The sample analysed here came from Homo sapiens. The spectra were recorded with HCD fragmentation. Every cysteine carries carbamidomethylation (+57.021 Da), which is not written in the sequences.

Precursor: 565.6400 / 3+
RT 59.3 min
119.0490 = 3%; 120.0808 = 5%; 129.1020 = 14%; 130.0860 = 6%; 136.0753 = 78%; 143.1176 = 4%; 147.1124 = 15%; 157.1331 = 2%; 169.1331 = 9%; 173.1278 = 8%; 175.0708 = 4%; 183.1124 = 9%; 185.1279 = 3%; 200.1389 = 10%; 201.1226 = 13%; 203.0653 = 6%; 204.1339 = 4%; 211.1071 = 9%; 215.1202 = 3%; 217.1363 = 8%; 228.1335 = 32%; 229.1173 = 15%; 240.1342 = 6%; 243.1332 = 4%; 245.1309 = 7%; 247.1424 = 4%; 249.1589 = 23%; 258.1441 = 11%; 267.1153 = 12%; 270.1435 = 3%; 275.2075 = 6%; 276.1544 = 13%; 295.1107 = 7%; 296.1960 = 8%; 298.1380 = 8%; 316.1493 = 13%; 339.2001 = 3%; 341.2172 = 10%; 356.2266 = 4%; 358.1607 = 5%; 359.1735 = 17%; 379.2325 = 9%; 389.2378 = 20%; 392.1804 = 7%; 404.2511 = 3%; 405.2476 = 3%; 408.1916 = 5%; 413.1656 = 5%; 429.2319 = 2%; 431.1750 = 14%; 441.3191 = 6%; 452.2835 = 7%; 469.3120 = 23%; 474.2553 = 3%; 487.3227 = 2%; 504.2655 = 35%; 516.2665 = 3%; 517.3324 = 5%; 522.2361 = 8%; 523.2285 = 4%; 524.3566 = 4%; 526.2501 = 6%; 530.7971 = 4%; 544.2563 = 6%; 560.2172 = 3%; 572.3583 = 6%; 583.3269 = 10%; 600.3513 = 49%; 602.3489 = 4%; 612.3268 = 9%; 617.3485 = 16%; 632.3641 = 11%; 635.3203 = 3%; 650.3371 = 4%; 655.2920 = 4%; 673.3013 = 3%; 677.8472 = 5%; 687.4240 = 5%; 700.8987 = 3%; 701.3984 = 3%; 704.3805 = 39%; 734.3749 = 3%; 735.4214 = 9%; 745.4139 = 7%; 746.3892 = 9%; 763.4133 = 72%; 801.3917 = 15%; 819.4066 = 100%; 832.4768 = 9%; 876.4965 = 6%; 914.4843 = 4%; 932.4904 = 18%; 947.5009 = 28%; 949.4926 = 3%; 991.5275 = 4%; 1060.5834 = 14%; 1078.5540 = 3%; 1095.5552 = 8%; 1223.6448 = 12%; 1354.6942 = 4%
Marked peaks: y1 147.11, y2 276.15, y3 389.24, y4 504.27, y5 617.35, y6 704.38, y7 819.41, y8 932.49, y9 1095.56, b3 356.23, b4 469.31, b5 600.35, b6 763.41, b7 876.50, b8 991.53, b9 1078.55, y1-H2O 129.10, y1-NH3 130.09, y2-H2O 258.14, y7-H2O 801.39, y8-H2O 914.48, b3-NH3 339.20, b4-NH3 452.28, b5-NH3 583.33, b6-NH3 746.39, a4 441.32, a5 572.36, a6 735.42, internal SI-CO 173.13, internal DS-CO 175.07, internal SI-H2O 183.11, internal LN-CO 200.14, internal SI 201.12, internal DS 203.07, internal LM-CO 217.14, internal LN 228.13, internal ID 229.12, internal LE 243.13, internal LM 245.13, internal MY-CO 267.12, internal MY 295.11, internal IDS-H2O 298.14, internal IDS 316.15, internal LNL 341.22, internal DLE 358.16, internal NLM 359.17, internal YID 392.18, internal LMY 408.19, internal IDSI 429.23, internal DSID 431.18, internal NLMY 522.24, imm. Y 136.08
Rank 1: KLNLMYIDSIDLEK - 0.99
Modifications: none; Precursor error: +1.2 ppm; Matched intensity: 74%; Cleavages seen: 11 of 13; Protein: CTP synthase 2 (CTPS2, Q9NRF8); Species: Homo sapiens; Neutral mass: 1693.898 Da